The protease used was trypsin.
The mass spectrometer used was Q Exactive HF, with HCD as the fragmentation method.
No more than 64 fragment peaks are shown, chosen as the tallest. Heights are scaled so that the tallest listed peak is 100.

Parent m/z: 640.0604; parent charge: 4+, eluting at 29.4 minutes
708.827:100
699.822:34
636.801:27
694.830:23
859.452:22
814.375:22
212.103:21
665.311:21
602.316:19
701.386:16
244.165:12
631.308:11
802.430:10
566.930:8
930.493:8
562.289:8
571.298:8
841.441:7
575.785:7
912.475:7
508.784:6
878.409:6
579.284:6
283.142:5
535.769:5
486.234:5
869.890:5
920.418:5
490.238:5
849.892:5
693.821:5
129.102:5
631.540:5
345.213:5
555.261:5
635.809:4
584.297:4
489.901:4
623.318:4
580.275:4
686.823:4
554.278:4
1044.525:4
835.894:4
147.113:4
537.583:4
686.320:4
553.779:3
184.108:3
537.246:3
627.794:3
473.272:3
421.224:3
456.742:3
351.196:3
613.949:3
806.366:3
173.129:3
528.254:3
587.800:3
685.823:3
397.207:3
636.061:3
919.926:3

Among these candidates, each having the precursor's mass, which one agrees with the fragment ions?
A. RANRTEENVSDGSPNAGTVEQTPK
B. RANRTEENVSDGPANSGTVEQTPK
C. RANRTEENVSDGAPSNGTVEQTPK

A, which is RANRTEENVSDGSPNAGTVEQTPK. Series b and y, matched ions: 22 for A, 18 for B and 17 for C.

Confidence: almost certain, 99%
Interpreted peaks: y1-H2O = 129.102, y1 = 147.113, internal PN-CO = 184.108, internal PN = 212.103, y2 = 244.165, internal PNA = 283.142, y3 = 345.213, y6++ = 351.196, y8-H2O++ = 421.224, y9-H2O++ = 456.742, y4 = 473.272, b8++ = 486.234, b9++ = 535.769, y11-H2O++ = 562.289, b16+++ = 566.930, y11++ = 571.298, b10++ = 579.284, y5-H2O = 584.297, y5 = 602.316, b11-H2O++ = 627.794, parent-NH3++++ = 635.809, parent-NH3++++ 13C = 636.061, b11++ = 636.801, b12++ = 665.311, b13-H2O++ = 699.822, y6 = 701.386, b13++ = 708.827, y7 = 802.430, b15++ = 814.375, y8-H2O = 841.441, b16++ = 849.892, y8 = 859.452, b17-NH3++ = 869.890, b17++ = 878.409, y9-H2O = 912.475, b18-H2O++ = 919.926, b18-NH3++ = 920.418, y9 = 930.493, y10 = 1044.525